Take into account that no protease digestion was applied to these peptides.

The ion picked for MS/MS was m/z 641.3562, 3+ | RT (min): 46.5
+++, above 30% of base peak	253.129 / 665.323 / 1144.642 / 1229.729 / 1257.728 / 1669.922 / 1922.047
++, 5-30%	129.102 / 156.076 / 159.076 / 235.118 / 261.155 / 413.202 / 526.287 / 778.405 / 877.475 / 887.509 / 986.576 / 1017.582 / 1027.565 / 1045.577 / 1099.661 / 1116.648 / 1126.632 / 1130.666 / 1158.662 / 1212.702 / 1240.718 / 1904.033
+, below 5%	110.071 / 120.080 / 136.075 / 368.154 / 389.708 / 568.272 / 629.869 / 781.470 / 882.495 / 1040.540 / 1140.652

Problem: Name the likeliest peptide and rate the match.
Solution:
- SAPRKLQTYVLPSIDPH (confident, 99%)

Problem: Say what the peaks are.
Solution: 1922.047 (precursor+) | 1669.922 (b15+) | 665.323 (y6+) | 1257.728 (b11+) | 253.129 (y2+) | 1144.642 (b10+) | 1229.729 (a11+) | 413.202 (int. PSID) | 1116.648 (a10+) | 778.405 (y7+) | 1045.577 (b9+) | 235.118 (y2-H2O+) | 877.475 (y8+) | 156.076 (y1+) | 1017.582 (a9+) | 1126.632 (b10-H2O+) | 1027.565 (b9-H2O+) | 159.076 (b2+) | 781.470 (b7+) | 136.075 (immonium Y) | 368.154 (y3+) | 882.495 (y15++) | 568.272 (y5+) | 110.071 (immonium H) | 1040.540 (y9+) | 389.708 (y7++)

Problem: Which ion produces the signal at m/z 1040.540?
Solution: m/z 1040.540, ion y9+, the last 9 residues (YVLPSIDPH), charge 1+.

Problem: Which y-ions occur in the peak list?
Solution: y1, y2, y3, y5, y6, y7, y8, y9 and y15.